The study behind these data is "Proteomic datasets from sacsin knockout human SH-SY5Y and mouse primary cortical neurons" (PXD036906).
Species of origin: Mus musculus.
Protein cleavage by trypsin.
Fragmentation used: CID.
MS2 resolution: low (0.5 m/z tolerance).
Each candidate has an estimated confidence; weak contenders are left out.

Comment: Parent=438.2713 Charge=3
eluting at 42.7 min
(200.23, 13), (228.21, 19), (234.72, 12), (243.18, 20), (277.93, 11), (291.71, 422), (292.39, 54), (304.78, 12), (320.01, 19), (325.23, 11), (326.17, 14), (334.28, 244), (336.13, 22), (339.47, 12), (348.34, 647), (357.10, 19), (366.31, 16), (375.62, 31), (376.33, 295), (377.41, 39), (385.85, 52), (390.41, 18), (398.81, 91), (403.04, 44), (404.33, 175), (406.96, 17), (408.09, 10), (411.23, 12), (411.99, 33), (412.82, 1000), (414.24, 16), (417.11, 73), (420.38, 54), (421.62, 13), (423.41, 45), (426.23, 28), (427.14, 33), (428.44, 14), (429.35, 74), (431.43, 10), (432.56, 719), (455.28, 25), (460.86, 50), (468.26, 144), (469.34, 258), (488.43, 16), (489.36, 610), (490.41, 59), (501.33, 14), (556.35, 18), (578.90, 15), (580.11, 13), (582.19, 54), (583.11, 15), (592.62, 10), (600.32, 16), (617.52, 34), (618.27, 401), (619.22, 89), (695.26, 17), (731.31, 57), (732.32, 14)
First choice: [TMT6plex]-THNLELK[TMT6plex] [0.99]
Chemical formula: C53[13C]8H103N13[15N]2O16; Mass error: +0.3 ppm; Matched intensity: 76%; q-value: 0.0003; From protein: Adhesion G protein-coupled receptor L2 (Adgrl2, Q8JZZ7); Protein's organism: Mus musculus; Stretches of unproven order: T1-H2
Peaks accounted for: {"412.82": "b5++", "432.56": "parent-H2O+++", "348.34": "b4++", "489.36": "y2", "291.71": "b3++", "618.27": "y3", "376.33": "y1", "469.34": "b6++", "468.26": "b2", "619.22": "y3 isotope", "490.41": "y2 isotope", "731.31": "y4", "582.19": "b3", "423.41": "y5++", "377.41": "y1 isotope", "583.11": "b3 isotope", "732.32": "y4 isotope"}